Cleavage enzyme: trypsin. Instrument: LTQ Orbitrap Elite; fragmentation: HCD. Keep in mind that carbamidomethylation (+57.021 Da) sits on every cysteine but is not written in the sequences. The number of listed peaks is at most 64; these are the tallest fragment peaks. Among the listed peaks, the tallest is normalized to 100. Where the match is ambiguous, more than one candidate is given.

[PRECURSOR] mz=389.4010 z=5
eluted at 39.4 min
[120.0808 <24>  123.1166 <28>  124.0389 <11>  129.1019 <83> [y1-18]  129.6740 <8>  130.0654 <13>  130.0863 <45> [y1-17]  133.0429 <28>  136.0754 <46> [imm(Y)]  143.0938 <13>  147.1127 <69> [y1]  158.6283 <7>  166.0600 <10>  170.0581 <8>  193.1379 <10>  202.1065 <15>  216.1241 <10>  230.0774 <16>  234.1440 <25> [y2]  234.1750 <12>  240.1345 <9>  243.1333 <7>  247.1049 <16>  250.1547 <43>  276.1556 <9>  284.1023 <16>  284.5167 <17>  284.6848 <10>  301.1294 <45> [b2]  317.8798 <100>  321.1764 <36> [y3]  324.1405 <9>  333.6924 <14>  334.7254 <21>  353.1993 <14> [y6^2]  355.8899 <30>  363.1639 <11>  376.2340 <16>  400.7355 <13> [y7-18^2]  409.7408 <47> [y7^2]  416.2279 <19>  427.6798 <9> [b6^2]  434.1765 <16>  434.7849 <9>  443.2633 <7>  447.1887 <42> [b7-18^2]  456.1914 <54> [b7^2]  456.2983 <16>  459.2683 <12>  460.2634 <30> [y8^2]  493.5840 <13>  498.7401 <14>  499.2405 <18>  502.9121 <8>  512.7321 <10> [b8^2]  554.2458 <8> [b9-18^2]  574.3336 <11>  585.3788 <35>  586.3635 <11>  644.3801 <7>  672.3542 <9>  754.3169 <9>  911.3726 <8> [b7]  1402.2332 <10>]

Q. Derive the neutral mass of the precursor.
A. 1941.969 Da, found by subtracting 1.00728 from the m/z and multiplying the difference by 5.

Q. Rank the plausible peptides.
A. YHWEHTGLTLREVSSK - 0.99

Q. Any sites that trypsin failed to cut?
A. No cut occurred after R11, so the count is 1.